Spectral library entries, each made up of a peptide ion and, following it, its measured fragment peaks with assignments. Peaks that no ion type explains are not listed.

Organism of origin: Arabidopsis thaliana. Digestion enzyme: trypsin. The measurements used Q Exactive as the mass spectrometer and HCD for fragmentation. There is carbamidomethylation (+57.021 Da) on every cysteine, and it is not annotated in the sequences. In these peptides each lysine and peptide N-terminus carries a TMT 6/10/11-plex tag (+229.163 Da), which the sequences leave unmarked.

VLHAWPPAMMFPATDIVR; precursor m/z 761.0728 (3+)
110.071; 41 = imm(H) | 120.080; 77 = imm(F) | 159.091; 53 = imm(W) | 175.119; 33 = y_1 | 230.169; 100 = cleaved tag
266.147; 79 = PPA internal | 290.194; 51 = b_3^2+ | 325.714; 23 = b_4^2+ | 329.239; 38 = b_1 | 387.271; 33 = y_3
397.188; 24 = PPAM internal | 442.321; 61 = b_2 | 467.274; 21 = b_6^2+ | 508.259; 64 = LHAW internal | 551.380; 22 = a_3
579.385; 68 = b_3 | 650.416; 91 = b_4 | 771.427; 82 = y_7 | 918.500; 29 = y_8 | 919.498; 32 = y_8 13C
1049.546; 18 = y_9 | 1050.550; 21 = y_9 13C
Certainty: 99%

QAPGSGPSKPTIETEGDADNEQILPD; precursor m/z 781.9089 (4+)
181.100; 4 = PT-18 internal | 199.112; 3 = PT internal | 213.092; 2 = y_2-18 | 226.087; 3 = NE-18 internal | 230.174; 19 = cleaved tag
231.101; 100 = y_2 | 240.103; 4 = EQ-18 internal | 242.154; 3 = QI internal | 244.097; 7 = NE internal | 258.113; 3 = EQ internal
344.188; 5 = y_3 | 358.235; 14 = b_1 | 359.127; 4 = DNE internal | 372.157; 2 = NEQ internal | 401.279; 4 = a_2
429.273; 23 = b_2 | 441.244; 3 = PTIE internal | 583.346; 5 = b_4 | 625.877; 8 = b_9-18^2+ | 634.883; 58 = b_9^2+
642.389; 2 = a_5 | 670.382; 8 = b_5 | 724.938; 3 = b_11-18^2+ | 725.433; 3 = b_11-17^2+ | 727.404; 10 = b_6
733.935; 10 = b_11^2+ | 790.477; 14 = b_12^2+ | 854.999; 18 = b_13^2+ | 896.517; 4 = b_14-18^2+ | 905.521; 7 = b_14^2+
970.044; 8 = b_15^2+ | 970.550; 11 = b_15^2+ 13C | 998.567; 4 = b_16^2+ | 1091.596; 3 = b_18^2+ | 1149.112; 7 = b_19^2+
Certainty: 99%

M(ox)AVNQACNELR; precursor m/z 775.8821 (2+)
158.092; 4 = y_1-17 | 175.119; 16 = y_1 | 230.169; 18 = cleaved tag | 271.175; 3 = y_2-17 | 288.202; 13 = y_2
377.203; 4 = b_1 | 384.245; 9 = b_2-64 | 483.315; 6 = b_3-64 | 547.309; 4 = b_3 | 597.362; 4 = b_4-64
725.412; 8 = b_5-64 | 743.882; 100 = precursor-64^2+ | 796.447; 5 = b_6-64 | 860.442; 4 = b_6 | 890.411; 3 = y_7
956.470; 3 = b_7-64 | 1004.462; 7 = y_8 | 1005.461; 7 = y_8 13C | 1103.519; 3 = y_9 | 1174.560; 11 = y_10
1199.550; 5 = b_9-64 | 1200.568; 4 = b_9-64 13C
Certainty: 99%